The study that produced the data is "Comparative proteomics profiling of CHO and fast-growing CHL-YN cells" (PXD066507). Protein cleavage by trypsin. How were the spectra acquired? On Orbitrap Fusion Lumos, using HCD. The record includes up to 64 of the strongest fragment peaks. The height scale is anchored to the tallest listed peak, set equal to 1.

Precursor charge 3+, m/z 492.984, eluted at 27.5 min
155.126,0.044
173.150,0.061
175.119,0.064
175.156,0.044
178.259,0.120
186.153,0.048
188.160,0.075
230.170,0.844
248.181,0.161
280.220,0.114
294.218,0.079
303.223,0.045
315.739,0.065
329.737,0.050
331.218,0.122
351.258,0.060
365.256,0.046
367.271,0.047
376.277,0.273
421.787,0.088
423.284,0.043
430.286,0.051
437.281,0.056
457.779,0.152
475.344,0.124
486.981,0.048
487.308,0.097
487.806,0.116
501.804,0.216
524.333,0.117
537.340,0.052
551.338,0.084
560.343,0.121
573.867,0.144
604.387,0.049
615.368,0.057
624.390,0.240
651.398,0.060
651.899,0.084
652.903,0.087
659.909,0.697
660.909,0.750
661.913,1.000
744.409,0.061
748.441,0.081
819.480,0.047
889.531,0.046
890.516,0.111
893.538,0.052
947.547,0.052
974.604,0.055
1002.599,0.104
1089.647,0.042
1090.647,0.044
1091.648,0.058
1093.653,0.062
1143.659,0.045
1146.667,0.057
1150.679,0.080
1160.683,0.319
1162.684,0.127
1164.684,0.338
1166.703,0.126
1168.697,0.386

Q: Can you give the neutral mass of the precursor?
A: By the relation M = (m/z − 1.00728) × 3, M is 1475.930 Da.

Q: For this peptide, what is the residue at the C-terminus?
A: Lysine, written K.

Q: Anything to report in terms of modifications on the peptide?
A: Yes, the peptide is modified: a TMT 6/10/11-plex tag on the N-terminus, a TMT 6/10/11-plex tag on K1 and a TMT 6/10/11-plex tag on K8.

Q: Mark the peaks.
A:
376.277: y1
475.344: y2
604.387: y3
748.441: y5
819.480: y6
890.516: y7
294.218: b1^2
329.737: b2^2
365.256: b3^2
437.281: b5^2
1002.599: b6
501.804: b6^2
551.338: b7^2
974.604: a6
486.981: p-H2O^3
487.308: p-NH3^3
230.170: intact tag

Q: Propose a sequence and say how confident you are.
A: (+229.16)-K(+229.16)AASGEVK(+229.16) (very high)

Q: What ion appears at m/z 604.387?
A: mz=604.387; ion=y3; description=the last 3 residues (EVK), charge 1+

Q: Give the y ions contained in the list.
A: y1, y2, y3, y5, y6 and y7.

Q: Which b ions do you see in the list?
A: b1, b2, b3, b5, b6 and b7.